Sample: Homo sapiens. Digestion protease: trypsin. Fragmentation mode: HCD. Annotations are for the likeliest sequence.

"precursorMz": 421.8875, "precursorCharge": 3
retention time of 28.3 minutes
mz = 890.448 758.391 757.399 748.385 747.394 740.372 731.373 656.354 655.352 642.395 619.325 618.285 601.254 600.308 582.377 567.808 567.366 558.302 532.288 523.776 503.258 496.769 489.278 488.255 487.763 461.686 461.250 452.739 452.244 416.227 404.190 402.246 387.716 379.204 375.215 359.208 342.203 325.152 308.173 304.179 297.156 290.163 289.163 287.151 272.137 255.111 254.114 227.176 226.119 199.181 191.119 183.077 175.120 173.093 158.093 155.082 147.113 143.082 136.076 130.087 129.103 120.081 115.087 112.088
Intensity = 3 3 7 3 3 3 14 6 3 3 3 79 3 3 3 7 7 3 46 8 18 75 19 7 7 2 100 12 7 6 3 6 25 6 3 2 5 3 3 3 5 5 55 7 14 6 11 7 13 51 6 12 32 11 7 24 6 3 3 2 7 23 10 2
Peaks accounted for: 175.120 [y(1) +R]; 289.163 [y(2) +N]; 402.246 [y(3) +L]; 489.278 [y(4) +S]; 387.716 [y(6)++ +RE]; 461.250 [y(7)++ +F]; 496.769 [y(8)++ +A]; 532.288 [y(9)++ +A]; 567.808 [y(10)++ +A]; 488.255 [b(9)++]; 158.093 [y(1)-NH3]; 272.137 [y(2)-NH3]; 600.308 [y(5)-H2O]; 757.399 [y(6)-NH3]; 379.204 [y(6)-NH3++]; 452.244 [y(7)-H2O++]; 452.739 [y(7)-NH3++]; 487.763 [y(8)-H2O++]; 523.776 [y(9)-NH3++]; 183.077 [b(2)-H2O]; 254.114 [b(3)-H2O]; 325.152 [b(4)-H2O]; 173.093 [a(2)]; 115.087 [internal-AA-CO]; 143.082 [internal-AA]; 304.179 [internal-FR]; 375.215 [internal-AFR]; 112.088 [R-NH3 immonium]; 120.081 [F immonium]
Possible identities:
  EAAAFRESLNR (firm, 99%)
PTMs: none; Mass error: +3.1 ppm; Intensity explained: 62%; From protein: Cathepsin O (CTSO, P43234); Residues: 40-50; Measured neutral mass: 1262.641 Da; Residues the ladder does not order: R6-E7